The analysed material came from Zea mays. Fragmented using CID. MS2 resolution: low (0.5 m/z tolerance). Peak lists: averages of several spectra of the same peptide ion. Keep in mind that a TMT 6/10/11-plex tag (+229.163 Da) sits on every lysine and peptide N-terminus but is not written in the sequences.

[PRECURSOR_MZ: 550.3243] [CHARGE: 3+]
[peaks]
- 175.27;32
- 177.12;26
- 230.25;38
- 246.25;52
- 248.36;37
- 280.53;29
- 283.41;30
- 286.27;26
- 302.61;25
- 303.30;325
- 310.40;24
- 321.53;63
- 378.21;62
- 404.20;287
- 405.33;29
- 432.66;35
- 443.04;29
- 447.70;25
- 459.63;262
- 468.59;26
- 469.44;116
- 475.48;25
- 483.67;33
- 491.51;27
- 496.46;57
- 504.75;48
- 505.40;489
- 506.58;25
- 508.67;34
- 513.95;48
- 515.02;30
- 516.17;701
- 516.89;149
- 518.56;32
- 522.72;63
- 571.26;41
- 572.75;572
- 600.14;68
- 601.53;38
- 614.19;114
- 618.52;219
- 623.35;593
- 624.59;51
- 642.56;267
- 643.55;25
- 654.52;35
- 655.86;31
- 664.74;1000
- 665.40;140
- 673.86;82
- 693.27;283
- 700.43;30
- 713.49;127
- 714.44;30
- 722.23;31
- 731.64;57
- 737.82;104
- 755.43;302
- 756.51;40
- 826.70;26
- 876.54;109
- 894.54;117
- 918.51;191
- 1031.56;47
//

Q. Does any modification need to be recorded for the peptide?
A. Modifications to report: none.

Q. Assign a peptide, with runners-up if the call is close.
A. VNQAIYLLTTGAR - near certain

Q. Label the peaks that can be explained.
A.
mz,ion
175.27,y1
246.25,y2
303.30,y3
404.20,y4
405.33,y4 isotope
459.63,b6^2
505.40,y5
506.58,y5 isotope
516.17,b7^2
571.26,b3
572.75,b8^2
618.52,y6
623.35,b9^2
642.56,b4
643.55,b4 isotope
673.86,b10^2
713.49,y7-H2O
714.44,y7-H2O isotope
731.64,y7
737.82,b12^2
755.43,b5
756.51,b5 isotope
876.54,y8-H2O
894.54,y8
918.51,b6
1031.56,b7

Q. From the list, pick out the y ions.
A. y1, y2, y3, y4, y5, y6, y7 and y8.

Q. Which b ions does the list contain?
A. b3, b4, b5, b6, b7, b8, b9, b10 and b12.

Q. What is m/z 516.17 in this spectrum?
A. m/z 516.17 is assigned as b7^2, that is, the first 7 residues (VNQAIYL), charge 2+.